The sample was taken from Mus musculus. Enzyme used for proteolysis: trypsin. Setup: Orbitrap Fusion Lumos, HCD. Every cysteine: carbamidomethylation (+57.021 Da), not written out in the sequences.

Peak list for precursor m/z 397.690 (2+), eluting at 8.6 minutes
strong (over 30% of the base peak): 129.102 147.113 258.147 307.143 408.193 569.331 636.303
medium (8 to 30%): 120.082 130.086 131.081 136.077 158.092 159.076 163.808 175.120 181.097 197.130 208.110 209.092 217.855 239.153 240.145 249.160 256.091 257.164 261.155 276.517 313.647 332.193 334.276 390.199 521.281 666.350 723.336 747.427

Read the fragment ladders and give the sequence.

Since the precursor at m/z 397.690 has charge 2+, its neutral mass is 793.365 Da.

y series from the C-terminal end, starting value H2O + H+ (19.018):
y1 147.113: +128.095 = K
y2 307.143: +160.030 = C(+57.02)
y3 408.193: +101.050 = T
y4 521.281: +113.088 = L/I
y5 636.303: +115.022 = D
y6 723.336: +87.033 = S
From the final y ion to the whole peptide (MH+): 71.04 = A

Spectrum assigned to ASDLTCK (calc. 793.364 Da). The mass differences alone cannot distinguish L from I.

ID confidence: secure
Annotated peaks: 147.113 = y1; 307.143 = y2; 408.193 = y3; 521.281 = y4; 636.303 = y5; 723.336 = y6; 159.076 = b2; 129.102 = y1-H2O; 130.086 = y1-NH3; 256.091 = b3-H2O; 131.081 = a2